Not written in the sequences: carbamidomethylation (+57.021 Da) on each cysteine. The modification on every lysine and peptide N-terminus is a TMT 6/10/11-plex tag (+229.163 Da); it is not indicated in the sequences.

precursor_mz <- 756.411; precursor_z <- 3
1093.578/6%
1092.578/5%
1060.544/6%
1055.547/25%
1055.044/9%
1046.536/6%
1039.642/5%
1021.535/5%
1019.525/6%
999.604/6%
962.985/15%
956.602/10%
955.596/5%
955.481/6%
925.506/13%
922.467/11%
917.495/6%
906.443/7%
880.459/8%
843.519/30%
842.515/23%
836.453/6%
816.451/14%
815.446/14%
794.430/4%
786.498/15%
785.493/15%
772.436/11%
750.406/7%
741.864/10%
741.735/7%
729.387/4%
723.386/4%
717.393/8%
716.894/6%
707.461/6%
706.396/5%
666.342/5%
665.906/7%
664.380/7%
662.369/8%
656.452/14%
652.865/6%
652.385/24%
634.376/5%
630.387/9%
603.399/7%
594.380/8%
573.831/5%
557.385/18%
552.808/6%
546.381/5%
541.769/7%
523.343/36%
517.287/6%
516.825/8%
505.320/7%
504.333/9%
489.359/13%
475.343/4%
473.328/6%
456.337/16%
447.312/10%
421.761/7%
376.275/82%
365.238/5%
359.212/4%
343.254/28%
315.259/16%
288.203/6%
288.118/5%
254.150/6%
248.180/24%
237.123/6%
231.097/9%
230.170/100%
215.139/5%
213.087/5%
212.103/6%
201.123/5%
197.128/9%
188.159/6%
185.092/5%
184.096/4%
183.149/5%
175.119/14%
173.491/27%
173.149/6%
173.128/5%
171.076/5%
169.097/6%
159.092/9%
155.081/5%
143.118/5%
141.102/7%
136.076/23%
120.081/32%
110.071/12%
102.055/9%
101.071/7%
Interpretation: ILTVEGLTEGSTYEFK plus a sodium ion in place of a proton (+21.982 Da), site not determined (90%)
Observed mass: 2266.211 Da
Matched peaks: 102.055 immonium E, 120.081 immonium F, 136.076 immonium Y, 230.170 cleaved tag, 315.259 a1+, 343.254 b1+, 376.275 y1+, 456.337 b2+, 523.343 y2+, 557.385 b3+, 634.376 y3-H2O+, 652.385 y3+, 656.452 b4+, 741.864 y11++, 750.406 parent-H2O+++, 785.493 b5+, 815.446 y4+, 816.451 y4+ isotope, 842.515 b6+, 906.443 y14++, 955.596 b7+, 962.985 y15++, 1060.544 y7+

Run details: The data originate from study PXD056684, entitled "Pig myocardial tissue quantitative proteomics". In terms of species, the sample is from Sus scrofa domesticus. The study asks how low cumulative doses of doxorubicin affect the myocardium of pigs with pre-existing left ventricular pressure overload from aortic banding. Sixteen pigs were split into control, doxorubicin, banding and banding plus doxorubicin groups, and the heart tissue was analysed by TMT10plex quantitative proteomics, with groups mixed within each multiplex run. The sample: strain: Large White; material: myocardial tissue. The enzyme used for digestion was trypsin. Precursors were fragmented using HCD; instrument: Orbitrap Fusion.